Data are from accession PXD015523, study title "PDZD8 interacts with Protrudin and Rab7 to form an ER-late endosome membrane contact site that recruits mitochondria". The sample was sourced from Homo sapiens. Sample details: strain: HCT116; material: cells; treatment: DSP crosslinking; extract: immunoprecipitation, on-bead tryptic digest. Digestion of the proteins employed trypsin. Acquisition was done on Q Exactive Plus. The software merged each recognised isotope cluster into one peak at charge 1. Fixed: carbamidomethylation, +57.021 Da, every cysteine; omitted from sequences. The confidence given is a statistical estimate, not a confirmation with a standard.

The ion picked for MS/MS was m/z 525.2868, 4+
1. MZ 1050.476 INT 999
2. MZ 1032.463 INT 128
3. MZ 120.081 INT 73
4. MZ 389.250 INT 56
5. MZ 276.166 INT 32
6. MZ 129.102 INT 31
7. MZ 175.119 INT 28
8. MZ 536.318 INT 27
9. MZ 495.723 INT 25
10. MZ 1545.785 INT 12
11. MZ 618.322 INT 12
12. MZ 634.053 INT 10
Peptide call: KFVADGIFKAELNEFLTR - 0.90
Modifications: none
Theoretical neutral mass: 2097.1259 Da
Mass error: -3.7 ppm
Matched intensity: 15%
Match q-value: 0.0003
Protein: Small ribosomal subunit protein uS3 (RPS3, P23396)
Location: 10-27
Species: Homo sapiens
Neutral mass: 2097.118 Da
Residues the ladder does not order: K1-G6, I7-E14, L16-T17
Assignments:
- immonium F, 120.08
- y1, 175.12
- y3, 389.25
- y4, 536.32
- b6, 618.32
- b14-NH3, 1545.79